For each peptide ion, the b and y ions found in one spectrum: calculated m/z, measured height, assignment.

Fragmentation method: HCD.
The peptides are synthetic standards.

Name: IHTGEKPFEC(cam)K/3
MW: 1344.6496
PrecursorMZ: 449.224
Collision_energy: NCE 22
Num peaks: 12
147.113 4 y1
251.150 37 b2
307.143 9 y2
340.657 21 y5(2+)
352.198 5 b3
404.705 3 y6(2+)
497.737 14 y8(2+)
520.264 8 b9(2+)
538.262 9 b5
548.261 100 y9(2+)
616.790 24 y10(2+)
680.307 11 y5

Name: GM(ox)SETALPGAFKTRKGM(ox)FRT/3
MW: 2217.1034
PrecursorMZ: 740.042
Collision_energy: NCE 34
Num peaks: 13
120.066 5 y1
205.064 32 b2
292.096 18 b3
423.235 5 y3
593.224 4 b6
644.353 7 y10(2+)
708.382 19 y12(2+)
756.909 100 y13(2+)
813.451 23 y14(2+)
848.969 25 y15(2+)
899.493 28 y16(2+)
964.015 12 y17(2+)
1007.531 27 y18(2+)

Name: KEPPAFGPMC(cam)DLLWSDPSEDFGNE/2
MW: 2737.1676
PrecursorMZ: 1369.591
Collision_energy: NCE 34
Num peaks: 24
148.060 7 y1
258.145 22 b2
262.103 30 y2
319.125 24 y3
355.198 9 b3
452.250 2 b4
466.193 33 y4
523.287 31 b5
581.220 15 y5
670.356 46 b6
727.377 24 b7
728.852 4 b13(2+)
797.295 2 y7
821.891 2 b14(2+)
865.407 1 b15(2+)
894.348 100 y8
955.471 7 b9
1009.375 9 y9
1096.406 6 y10
1115.501 4 b10
1230.528 7 b11
1282.486 6 y11
1343.612 7 b12
1456.696 5 b13

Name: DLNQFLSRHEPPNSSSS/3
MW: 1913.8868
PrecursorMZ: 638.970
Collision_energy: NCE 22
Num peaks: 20
106.050 35 y1
193.082 58 y2
229.118 11 b2
280.114 4 y3
367.146 2 y4
620.807 10 b10(2+)
649.310 2 y12(2+)
669.333 8 b11(2+)
675.294 2 y7
717.860 2 b12(2+)
722.844 6 y13(2+)
731.372 5 b6
774.881 39 b13(2+)
786.874 8 y14(2+)
818.397 48 b14(2+)
818.404 48 b7
843.895 41 y15(2+)
861.913 100 b15(2+)
905.429 67 b16(2+)
1240.607 6 b10

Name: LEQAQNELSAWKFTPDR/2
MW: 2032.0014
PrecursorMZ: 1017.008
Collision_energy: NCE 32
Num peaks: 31
175.119 52 y1
243.134 28 b2
290.146 2 y2
371.193 54 b3
387.199 100 y3
442.230 30 b4
488.246 83 y4
570.288 16 b5
635.315 75 y5
675.346 1 y11(2+)
684.331 9 b6
732.367 3 y12(2+)
763.410 64 y6
813.374 19 b7
831.915 30 y14(2+)
895.945 34 y15(2+)
926.458 10 b8
949.489 46 y7
960.466 12 y16(2+)
1013.490 5 b9
1020.526 35 y8
1084.527 5 b10
1107.558 73 y9
1220.642 41 y10
1270.606 2 b11
1349.685 23 y11
1463.728 32 y12
1545.770 7 b13
1591.786 12 y13
1646.817 6 b14
1662.823 6 y14

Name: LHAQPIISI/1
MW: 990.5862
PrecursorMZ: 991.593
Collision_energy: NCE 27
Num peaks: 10
251.150 28 b2
322.187 29 b3
450.246 100 b4
542.355 39 y5
547.299 11 b5
660.383 38 b6
670.413 9 y6
773.467 54 b7
860.499 25 b8
878.509 10 y8

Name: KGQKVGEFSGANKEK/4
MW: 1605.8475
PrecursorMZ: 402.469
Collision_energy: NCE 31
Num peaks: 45
147.113 61 y1
186.124 14 b2
202.629 11 y3(2+)
221.642 5 b4(2+)
259.650 33 y4(2+)
271.176 20 b5(2+)
276.155 61 y2
294.156 2 y8(3+)
295.169 26 y5(2+)
299.687 2 b6(2+)
314.182 65 b3
323.680 44 y6(2+)
364.208 31 b7(2+)
367.196 73 y7(2+)
389.200 6 y11(3+)
404.250 72 y3
431.898 5 y12(3+)
437.743 23 b8(2+)
440.730 91 y8(2+)
442.277 62 b4
481.259 9 b9(2+)
487.588 16 b14(3+)
493.591 76 y14(3+)
505.251 11 y9(2+)
509.769 30 b10(2+)
518.293 89 y4
533.762 100 y10(2+)
541.346 5 b5
545.288 11 b11(2+)
583.296 24 y11(2+)
589.330 33 y5
598.367 5 b6
602.309 5 b12(2+)
646.352 83 y6
647.344 49 y12(2+)
711.373 2 y13(2+)
727.410 6 b7
733.384 79 y7
874.478 2 b8
880.452 25 y8
1009.495 2 y9
1018.532 3 b10
1066.516 6 y10
1089.569 2 b11
1165.585 2 y11

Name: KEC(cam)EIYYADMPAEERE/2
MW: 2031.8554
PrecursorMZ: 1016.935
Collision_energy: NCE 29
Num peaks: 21
258.145 9 b2
304.162 10 y2
418.175 10 b3
433.204 25 y3
547.218 24 b4
562.247 7 y4
633.284 6 y5
660.302 48 b5
730.337 64 y6
823.365 30 b6
861.377 100 y7
943.408 10 b15(2+)
976.404 37 y8
986.429 20 b7
1047.441 62 y9
1057.466 12 b8
1172.493 24 b9
1210.505 63 y10
1303.533 9 b10
1373.568 61 y11
1486.652 11 y12

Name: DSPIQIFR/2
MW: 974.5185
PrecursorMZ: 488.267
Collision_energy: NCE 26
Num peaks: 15
175.119 1 y1
203.066 6 b2
300.119 2 b3
322.187 5 y2
338.711 1 y5(2+)
387.237 100 y6(2+)
413.203 1 b4
430.753 3 y7(2+)
435.271 7 y3
541.262 1 b5
563.330 24 y4
654.346 1 b6
676.414 8 y5
773.467 21 y6
801.414 1 b7

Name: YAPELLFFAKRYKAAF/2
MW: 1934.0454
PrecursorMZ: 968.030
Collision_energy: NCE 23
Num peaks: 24
235.108 3 b2
436.255 5 y4
461.203 3 b4
574.287 6 b5
599.319 5 y5
687.371 10 b6
737.932 6 y12(2+)
755.420 11 y6
814.453 44 b13(2+)
834.440 4 b7
849.972 29 b14(2+)
850.980 100 y14(2+)
883.515 8 y7
885.490 51 b15(2+)
886.498 19 y15(2+)
954.552 10 y8
981.508 4 b8
1052.545 2 b9
1101.620 13 y9
1180.640 2 b10
1248.689 15 y10
1336.741 3 b11
1361.773 6 y11
1474.857 2 y12

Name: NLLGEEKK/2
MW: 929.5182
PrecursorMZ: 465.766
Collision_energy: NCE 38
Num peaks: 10
147.113 21 y1
228.134 46 b2
275.208 55 y2
341.218 17 b3
352.203 3 y6(2+)
404.250 22 y3
533.293 8 y4
590.314 90 y5
703.398 100 y6
816.483 8 y7

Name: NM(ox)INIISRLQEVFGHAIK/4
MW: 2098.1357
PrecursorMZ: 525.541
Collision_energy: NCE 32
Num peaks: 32
147.113 13 y1
234.650 4 y4(2+)
260.197 6 y2
262.086 60 b2
263.161 5 y5(2+)
331.234 11 y3
336.695 13 y6(2+)
375.170 11 b3
386.229 5 y7(2+)
450.751 1 y8(2+)
462.261 10 y12(3+)
468.293 7 y4
479.761 2 b8(2+)
489.213 17 b4
499.956 15 y13(3+)
525.314 62 y5
536.303 1 b9(2+)
537.651 5 y14(3+)
575.665 7 y15(3+)
600.332 7 b10(2+)
602.297 18 b5
613.360 2 y16(3+)
649.372 4 y11(2+)
664.853 8 b11(2+)
672.383 58 y6
692.888 81 y12(2+)
714.387 2 b12(2+)
749.430 100 y13(2+)
771.451 10 y7
805.972 26 y14(2+)
862.994 27 y15(2+)
900.494 6 y8

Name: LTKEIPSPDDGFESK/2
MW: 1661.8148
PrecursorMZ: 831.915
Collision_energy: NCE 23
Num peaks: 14
234.145 6 y2
343.234 10 b3
472.277 33 b4
585.361 64 b5
682.304 6 y6
682.413 2 b6
724.849 11 y13(2+)
769.445 2 b7
775.373 2 y14(2+)
894.384 9 y8
1078.469 100 y10
1096.552 3 b10
1191.553 11 y11
1320.595 7 y12